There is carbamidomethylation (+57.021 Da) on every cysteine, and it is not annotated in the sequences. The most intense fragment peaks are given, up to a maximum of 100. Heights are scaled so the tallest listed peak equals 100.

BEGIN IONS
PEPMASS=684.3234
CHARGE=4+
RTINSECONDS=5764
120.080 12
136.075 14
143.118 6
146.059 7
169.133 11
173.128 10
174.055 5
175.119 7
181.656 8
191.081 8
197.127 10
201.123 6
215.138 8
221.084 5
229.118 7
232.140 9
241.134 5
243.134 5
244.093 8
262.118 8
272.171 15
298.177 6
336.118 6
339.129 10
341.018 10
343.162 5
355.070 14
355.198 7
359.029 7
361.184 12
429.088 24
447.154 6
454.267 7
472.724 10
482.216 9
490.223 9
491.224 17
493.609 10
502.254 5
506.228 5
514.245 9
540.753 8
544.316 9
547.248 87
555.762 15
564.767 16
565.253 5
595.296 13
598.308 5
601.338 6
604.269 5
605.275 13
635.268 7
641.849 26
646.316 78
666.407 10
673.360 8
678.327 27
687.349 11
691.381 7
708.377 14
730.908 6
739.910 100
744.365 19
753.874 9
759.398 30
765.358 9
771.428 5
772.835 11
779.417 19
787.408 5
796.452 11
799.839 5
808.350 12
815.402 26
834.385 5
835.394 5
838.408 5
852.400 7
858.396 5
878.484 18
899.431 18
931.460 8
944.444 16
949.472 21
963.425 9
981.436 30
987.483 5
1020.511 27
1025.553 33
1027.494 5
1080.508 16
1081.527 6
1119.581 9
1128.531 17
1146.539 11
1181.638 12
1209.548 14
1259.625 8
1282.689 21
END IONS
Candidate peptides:
- LGNHANASSEVEYDGAVAW[+3.9949]LVGEEGR	90%
Modified residues: oxidation to kynurenine on W19
Calculated monoisotopic mass: 2733.2631 Da
Precursor error: +0.5 ppm
Bonds covered: 17 of 25
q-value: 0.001
Neutral mass: 2733.264 Da
Residues whose order the peaks leave open: L1-A7, Y13-G15
Fragment assignments: immonium Y 136.075, a2 143.118, y1 175.119, y2 232.140, int DGA 244.093, int YDG 336.118, int DGAV 343.162, y3 361.184, b10-H2O++ 482.216, y4 490.223, b10++ 491.224, b11++ 540.753, y5 547.248, b12++ 605.275, y6 646.316, b7 678.327, y7 759.398, b8 765.358, b15++ 772.835, b16-NH3++ 799.839, b16++ 808.350, b9-H2O 834.385, b9-H2O isotope 835.394, b9 852.400, y8-H2O 931.460, y8 949.472, b10-H2O 963.425, b10 981.436, y9 1020.511, b11 1080.508, y10 1119.581, b12 1209.548

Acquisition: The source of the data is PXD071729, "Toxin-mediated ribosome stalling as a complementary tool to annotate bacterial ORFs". The sample originates from Mycobacterium tuberculosis H37Rv. Protease: trypsin. Which instrument? Orbitrap Eclipse.